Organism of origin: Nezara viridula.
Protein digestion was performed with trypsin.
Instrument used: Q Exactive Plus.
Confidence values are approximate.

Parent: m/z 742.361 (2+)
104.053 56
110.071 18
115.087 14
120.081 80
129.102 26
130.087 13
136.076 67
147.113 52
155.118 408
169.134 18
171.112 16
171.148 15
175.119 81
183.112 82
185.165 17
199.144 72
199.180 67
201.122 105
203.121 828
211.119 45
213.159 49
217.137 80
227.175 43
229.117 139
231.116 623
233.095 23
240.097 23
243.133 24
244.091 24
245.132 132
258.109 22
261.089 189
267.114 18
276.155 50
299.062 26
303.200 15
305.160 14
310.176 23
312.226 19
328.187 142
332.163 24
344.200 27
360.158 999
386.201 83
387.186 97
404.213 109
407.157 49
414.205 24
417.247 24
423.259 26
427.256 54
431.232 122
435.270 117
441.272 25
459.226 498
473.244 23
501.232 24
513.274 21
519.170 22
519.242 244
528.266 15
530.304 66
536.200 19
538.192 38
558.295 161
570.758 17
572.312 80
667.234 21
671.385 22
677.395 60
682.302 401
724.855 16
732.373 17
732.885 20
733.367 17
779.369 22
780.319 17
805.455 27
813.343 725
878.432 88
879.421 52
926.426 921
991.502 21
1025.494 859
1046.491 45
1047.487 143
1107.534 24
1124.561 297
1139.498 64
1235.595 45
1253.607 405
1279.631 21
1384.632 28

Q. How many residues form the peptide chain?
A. 12 residues in total.

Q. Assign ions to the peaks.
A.
immonium M	104.053
y1-H2O	129.102
y1-NH3	130.087
immonium Y	136.076
y1	147.113
internal VV-CO	171.148
internal VI-CO	185.165
internal VV	199.144
internal EV-CO	201.122
a2	203.121
internal VI	213.159
internal IM-CO	217.137
internal EV	229.117
b2	231.116
internal ME-CO	233.095
internal QE-H2O	240.097
internal DQ	244.091
internal IM	245.132
internal QE	258.109
internal ME	261.089
y2	276.155
internal EVV-H2O	310.176
internal VVI	312.226
internal EVV	328.187
a3	332.163
internal VIM	344.200
b3	360.158
y3-H2O	386.201
y3-NH3	387.186
y3	404.213
internal YDQ	407.157
a4	431.232
internal EVVI	441.272
b4	459.226
y4-H2O	501.232
y4	519.242
internal YDQE	536.200
internal MYDQ	538.192
b5	558.295
y5	682.302
y6	813.343
y7	926.426
y8	1025.494
y9-NH3	1107.534
y9	1124.561
y10-H2O	1235.595
y10	1253.607

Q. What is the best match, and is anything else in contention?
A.
- VMEVVIMYDQEK: 99%

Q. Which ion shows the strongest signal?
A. m/z 360.158 is labelled b3, which refers to the first 3 residues (VME), charge 1+.